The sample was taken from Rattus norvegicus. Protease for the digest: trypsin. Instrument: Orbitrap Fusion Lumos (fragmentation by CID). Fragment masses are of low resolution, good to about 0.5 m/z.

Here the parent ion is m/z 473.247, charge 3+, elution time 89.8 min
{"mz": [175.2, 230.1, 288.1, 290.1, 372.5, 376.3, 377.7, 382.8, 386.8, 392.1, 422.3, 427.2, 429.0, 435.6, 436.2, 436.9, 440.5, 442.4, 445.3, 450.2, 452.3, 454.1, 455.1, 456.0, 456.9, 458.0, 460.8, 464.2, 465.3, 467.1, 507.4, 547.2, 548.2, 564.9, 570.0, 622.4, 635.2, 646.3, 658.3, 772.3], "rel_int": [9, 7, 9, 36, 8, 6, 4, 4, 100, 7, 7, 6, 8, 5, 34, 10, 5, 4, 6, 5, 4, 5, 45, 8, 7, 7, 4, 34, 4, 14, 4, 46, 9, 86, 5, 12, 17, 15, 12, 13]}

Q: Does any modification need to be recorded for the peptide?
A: Yes, it bears a TMT 6/10/11-plex tag on the N-terminus.

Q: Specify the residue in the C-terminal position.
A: Arginine, R.

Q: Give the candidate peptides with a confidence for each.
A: (tmt)-LYEHVAADDR (confidence 99%)

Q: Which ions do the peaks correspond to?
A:
m/z 386.8: b4^2+
m/z 564.9: b8^2+
m/z 547.2: y5
m/z 290.1: y2
m/z 436.2: b5^2+
m/z 635.2: b3
m/z 646.3: y6
m/z 467.1: p-H2O^3+
m/z 772.3: b4
m/z 622.4: b9^2+
m/z 548.2: y5 13C
m/z 175.2: y1
m/z 392.1: y7^2+
m/z 427.2: b5-H2O^2+
m/z 507.4: b7^2+

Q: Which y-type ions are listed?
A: y1, y2, y5, y6 and y7.

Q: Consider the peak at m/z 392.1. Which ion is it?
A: The annotation at m/z 392.1 is y7^2+, which stands for the last 7 residues (HVAADDR), charge 2+.

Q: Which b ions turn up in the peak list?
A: b3, b4, b5, b7, b8 and b9.